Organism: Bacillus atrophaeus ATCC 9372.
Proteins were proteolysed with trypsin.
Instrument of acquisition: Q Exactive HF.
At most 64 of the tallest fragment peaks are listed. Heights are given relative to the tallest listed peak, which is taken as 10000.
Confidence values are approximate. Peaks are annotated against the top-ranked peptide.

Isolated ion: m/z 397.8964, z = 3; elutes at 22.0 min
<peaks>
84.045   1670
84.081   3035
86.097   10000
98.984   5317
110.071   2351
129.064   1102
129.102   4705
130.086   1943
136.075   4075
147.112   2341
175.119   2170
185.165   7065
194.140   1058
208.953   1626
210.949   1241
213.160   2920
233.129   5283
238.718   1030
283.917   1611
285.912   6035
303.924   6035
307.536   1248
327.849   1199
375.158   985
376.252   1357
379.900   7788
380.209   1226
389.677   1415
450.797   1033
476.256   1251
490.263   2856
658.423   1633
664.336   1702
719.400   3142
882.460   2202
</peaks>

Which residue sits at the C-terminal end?
Lysine, K.

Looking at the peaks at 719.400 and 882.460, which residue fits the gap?
Observed difference: 163.060. Matching residue: tyrosine (Y). Residue mass: 163.063.

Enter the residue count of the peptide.
10 residues.

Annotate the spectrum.
147.112 (y(1)), 376.252 (y(3)), 719.400 (y(6)), 882.460 (y(7)), 490.263 (y(8)++), 213.160 (b(2)), 129.102 (y(1)-H2O), 130.086 (y(1)-NH3), 185.165 (a(2)), 84.045 (imm(Q-NH3)), 84.081 (imm(K-NH3)), 86.097 (imm(L/I)), 136.075 (imm(Y))

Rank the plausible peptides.
IVPYNTQTKK (99%)